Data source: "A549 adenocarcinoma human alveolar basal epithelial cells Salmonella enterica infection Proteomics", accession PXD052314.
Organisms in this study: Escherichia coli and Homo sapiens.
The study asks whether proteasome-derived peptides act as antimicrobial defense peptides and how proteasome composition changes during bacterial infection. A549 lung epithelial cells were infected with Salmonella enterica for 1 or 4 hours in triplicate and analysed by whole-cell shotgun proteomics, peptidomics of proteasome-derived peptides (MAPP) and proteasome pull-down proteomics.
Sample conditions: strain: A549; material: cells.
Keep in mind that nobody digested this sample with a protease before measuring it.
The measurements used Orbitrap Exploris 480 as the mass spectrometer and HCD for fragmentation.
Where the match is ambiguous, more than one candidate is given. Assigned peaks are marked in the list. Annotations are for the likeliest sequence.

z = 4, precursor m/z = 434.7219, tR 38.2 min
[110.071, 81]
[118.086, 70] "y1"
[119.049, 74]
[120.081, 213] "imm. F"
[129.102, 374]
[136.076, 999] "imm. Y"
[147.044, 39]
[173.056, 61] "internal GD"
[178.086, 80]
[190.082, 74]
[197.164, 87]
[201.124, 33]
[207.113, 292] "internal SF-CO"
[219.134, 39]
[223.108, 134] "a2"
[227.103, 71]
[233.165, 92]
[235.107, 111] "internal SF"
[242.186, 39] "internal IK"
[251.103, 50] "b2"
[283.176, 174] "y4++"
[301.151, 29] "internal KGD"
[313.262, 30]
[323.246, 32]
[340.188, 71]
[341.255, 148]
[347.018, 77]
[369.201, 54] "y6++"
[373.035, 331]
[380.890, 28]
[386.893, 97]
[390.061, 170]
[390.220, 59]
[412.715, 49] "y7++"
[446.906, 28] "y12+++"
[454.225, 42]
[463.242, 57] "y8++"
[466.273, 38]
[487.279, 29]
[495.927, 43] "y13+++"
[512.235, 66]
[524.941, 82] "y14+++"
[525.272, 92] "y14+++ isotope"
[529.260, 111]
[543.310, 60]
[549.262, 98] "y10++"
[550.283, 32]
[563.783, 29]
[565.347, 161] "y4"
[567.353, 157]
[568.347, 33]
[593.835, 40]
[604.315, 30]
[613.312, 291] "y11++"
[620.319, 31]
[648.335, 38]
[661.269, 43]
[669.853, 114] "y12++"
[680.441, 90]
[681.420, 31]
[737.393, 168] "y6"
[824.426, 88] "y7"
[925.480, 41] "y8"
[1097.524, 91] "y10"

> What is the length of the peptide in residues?
The peptide has 15 residues.

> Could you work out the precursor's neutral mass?
1734.858 Da, where the mass equals 4 times (m/z − 1.00728).

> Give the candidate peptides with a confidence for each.
YSFIKGDTSGDYRKV
P(correct): 0.99

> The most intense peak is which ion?
mz=136.076; ion=imm. Y; description=the immonium ion of tyrosine

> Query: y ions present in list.
y1, y4, y6, y7, y8, y10, y11, y12, y13 and y14.

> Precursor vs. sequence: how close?
Calculated m/z: 434.7217; error: +0.5 ppm.

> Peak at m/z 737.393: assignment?
The ion at m/z 737.393 is y6, corresponding to the last 6 residues (GDYRKV), charge 1+.